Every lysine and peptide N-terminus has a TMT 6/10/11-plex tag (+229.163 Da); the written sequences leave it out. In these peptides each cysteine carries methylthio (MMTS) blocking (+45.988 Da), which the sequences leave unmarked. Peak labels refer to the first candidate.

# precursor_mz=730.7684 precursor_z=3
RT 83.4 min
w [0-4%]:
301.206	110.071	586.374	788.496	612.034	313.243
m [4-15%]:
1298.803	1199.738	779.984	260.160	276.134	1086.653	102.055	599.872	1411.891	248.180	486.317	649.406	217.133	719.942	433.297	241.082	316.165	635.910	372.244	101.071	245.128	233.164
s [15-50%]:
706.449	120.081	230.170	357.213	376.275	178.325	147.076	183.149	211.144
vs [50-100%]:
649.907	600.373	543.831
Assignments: immonium Q at 101.071, immonium E at 102.055, immonium F at 120.081, y1 at 147.076, PL-CO internal at 183.149, PL internal at 211.144, FP-CO internal at 217.133, cleaved tag at 230.170, FP internal at 245.128, y2 at 260.160, FQ internal at 276.134, y3 at 357.213, b5²⁺ at 486.317, b6²⁺ at 543.831, b7²⁺ at 600.373, b8²⁺ at 649.907, b9²⁺ at 706.449, b10²⁺ at 779.984, b6 at 1086.653, b7 at 1199.738, b8 at 1298.803, b9 at 1411.891
Candidate sequences:
- KLEAADLVIFQFPLQ (almost certain, 99%)
Modified residues: only the fixed ones
Molecular formula: C99[13C]8H170N20[15N]2O26
Error: -1.5 ppm
Cleavages seen: 9 of 14
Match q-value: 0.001
Protein: NAD(P)H dehydrogenase [quinone] 1 (Nqo1, Q64669)
Residues: 91-105
Taxon: Mus musculus
Neutral mass: 2189.283 Da

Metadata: The sample was obtained from Mus musculus. Peptides were produced with trypsin as the protease. Mass spectrometer used: Orbitrap Fusion Lumos.